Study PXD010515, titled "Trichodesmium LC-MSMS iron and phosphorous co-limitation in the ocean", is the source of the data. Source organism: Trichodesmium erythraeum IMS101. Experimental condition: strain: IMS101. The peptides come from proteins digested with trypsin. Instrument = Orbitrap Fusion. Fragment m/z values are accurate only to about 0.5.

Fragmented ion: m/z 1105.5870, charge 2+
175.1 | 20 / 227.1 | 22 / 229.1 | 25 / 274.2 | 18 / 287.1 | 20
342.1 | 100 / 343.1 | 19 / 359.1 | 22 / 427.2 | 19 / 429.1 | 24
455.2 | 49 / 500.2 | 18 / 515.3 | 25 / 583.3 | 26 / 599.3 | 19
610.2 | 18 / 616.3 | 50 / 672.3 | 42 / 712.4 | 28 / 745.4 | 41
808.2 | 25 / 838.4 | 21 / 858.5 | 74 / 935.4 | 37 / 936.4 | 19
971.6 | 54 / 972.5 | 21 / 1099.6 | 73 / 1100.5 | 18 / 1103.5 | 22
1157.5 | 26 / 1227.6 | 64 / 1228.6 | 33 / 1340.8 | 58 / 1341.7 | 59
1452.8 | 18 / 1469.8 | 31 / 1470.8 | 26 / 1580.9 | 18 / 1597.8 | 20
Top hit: ASPEDLQELQQLLETQLVR, probability 99%
Mods: none
Chemical formula: C95H160N26O34
Matched intensity: 57%
Bond coverage: 13 of 18
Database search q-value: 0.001
Species: Trichodesmium erythraeum
Neutral mass: 2209.159 Da
Termini: one end was not made by the enzyme
Annotated peaks:
175.1 | 20 (y1) / 227.1 | 22 (unassigned) / 229.1 | 25 (unassigned) / 274.2 | 18 (y2) / 287.1 | 20 (unassigned)
342.1 | 100 (unassigned) / 343.1 | 19 (unassigned) / 359.1 | 22 (unassigned) / 427.2 | 19 (unassigned) / 429.1 | 24 (unassigned)
455.2 | 49 (unassigned) / 500.2 | 18 (b5) / 515.3 | 25 (y4) / 583.3 | 26 (unassigned) / 599.3 | 19 (y5-NH3)
610.2 | 18 (unassigned) / 616.3 | 50 (y5) / 672.3 | 42 (unassigned) / 712.4 | 28 (unassigned) / 745.4 | 41 (y6)
808.2 | 25 (unassigned) / 838.4 | 21 (unassigned) / 858.5 | 74 (y7) / 935.4 | 37 (unassigned) / 936.4 | 19 (unassigned)
971.6 | 54 (y8) / 972.5 | 21 (y8+i) / 1099.6 | 73 (y9) / 1100.5 | 18 (y9+i) / 1103.5 | 22 (unassigned)
1157.5 | 26 (unassigned) / 1227.6 | 64 (y10) / 1228.6 | 33 (y10+i) / 1340.8 | 58 (y11) / 1341.7 | 59 (y11+i)
1452.8 | 18 (y12-NH3) / 1469.8 | 31 (y12) / 1470.8 | 26 (y12+i) / 1580.9 | 18 (y13-NH3) / 1597.8 | 20 (y13)